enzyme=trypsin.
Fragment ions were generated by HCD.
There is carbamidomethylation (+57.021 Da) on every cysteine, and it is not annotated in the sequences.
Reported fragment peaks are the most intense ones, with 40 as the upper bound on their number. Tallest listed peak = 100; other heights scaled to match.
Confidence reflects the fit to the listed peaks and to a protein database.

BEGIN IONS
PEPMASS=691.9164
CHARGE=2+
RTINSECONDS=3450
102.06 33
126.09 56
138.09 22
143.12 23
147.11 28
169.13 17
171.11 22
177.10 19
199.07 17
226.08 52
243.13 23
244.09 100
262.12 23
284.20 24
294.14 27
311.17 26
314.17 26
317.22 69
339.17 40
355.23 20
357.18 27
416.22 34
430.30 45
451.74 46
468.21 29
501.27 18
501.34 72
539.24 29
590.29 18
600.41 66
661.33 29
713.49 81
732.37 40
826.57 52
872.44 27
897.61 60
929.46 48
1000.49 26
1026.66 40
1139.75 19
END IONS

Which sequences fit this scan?
ENLEALLVALK[Acetyl]K, probability 90%

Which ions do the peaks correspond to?
102.06	a_1
126.09	immonium K(ac)-NH3
143.12	immonium K(ac)
147.11	y_1
171.11	int(VA)
226.08	b_2-H2O
243.13	int(LE)
244.09	b_2
284.20	int(LK[Acetyl])
314.17	int(LEA)
317.22	y_2
339.17	b_3-H2O
355.23	int(ALK[Acetyl])
357.18	b_3
430.30	y_3
468.21	b_4-H2O
501.34	y_4
539.24	b_5-H2O
600.41	y_5
713.49	y_6
826.57	y_7
897.61	y_8
1026.66	y_9

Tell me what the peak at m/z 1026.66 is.
That's y_9 at m/z 1026.66, in other words the last 9 residues (EALLVALKK), charge 1+.

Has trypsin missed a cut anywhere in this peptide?
There are none.